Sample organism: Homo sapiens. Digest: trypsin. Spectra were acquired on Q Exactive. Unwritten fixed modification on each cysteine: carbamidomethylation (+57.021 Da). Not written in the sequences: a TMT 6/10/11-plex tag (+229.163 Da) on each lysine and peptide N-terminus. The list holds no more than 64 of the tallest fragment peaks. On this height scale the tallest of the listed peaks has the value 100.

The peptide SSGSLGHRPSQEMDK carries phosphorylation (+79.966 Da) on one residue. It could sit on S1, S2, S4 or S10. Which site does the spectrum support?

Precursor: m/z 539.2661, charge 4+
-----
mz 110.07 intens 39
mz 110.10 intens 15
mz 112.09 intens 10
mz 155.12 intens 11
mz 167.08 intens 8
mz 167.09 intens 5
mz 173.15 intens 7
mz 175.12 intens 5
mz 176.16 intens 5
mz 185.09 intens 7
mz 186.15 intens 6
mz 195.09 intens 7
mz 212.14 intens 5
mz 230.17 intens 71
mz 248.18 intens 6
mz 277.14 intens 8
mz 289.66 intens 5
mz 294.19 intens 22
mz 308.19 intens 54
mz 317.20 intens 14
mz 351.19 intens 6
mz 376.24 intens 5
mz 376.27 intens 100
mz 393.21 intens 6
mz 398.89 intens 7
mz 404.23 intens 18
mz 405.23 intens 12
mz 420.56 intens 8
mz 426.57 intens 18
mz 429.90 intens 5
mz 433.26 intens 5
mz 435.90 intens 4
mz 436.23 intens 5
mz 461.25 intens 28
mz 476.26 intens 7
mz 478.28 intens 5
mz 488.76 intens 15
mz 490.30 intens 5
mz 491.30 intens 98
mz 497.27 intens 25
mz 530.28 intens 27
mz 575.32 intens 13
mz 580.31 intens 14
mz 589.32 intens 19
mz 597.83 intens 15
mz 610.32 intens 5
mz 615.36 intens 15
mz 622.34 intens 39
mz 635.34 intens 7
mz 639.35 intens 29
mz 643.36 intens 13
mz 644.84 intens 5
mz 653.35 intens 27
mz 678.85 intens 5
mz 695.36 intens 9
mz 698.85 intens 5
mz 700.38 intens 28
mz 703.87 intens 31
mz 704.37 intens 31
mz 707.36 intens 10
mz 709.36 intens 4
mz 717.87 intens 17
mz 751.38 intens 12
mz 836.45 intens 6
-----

The modification must be on S4, not on S2, to fit b2 at 404.23 and b3 at 461.25. Fits S4, not S1: b1 at 317.20, b2 at 404.23 and b3 at 461.25. Judged by y8(2+) at 610.32, y9(2+) at 678.85 and y10(2+) at 707.36, the fit is to S4 and not to S10. The modification is located at S4, i.e. SSGS(ph)LGHRPSQEMDK.

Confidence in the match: high, 99%
Peak identities:
* 110.07 = H immonium
* 112.09 = R-NH3 immonium
* 167.08 = internal PS-H2O
* 167.09 = internal GH-CO
* 185.09 = internal PS
* 195.09 = internal GH
* 230.17 = cleaved tag
* 317.20 = b1
* 351.19 = internal GHR
* 376.24 = a2
* 376.27 = y1
* 404.23 = b2
* 433.26 = a3
* 461.25 = b3
* 491.30 = y2
* 497.27 = b8-H3PO4(2+)
* 530.28 = b4-H3PO4
* 589.32 = b10-H3PO4(2+)
* 610.32 = y8(2+)
* 622.34 = y3
* 643.36 = b5-H3PO4
* 653.35 = b11-H3PO4(2+)
* 678.85 = y9(2+)
* 698.85 = y10-NH3(2+)
* 700.38 = b6-H3PO4
* 707.36 = y10(2+)
* 717.87 = b12-H3PO4(2+)
* 751.38 = y4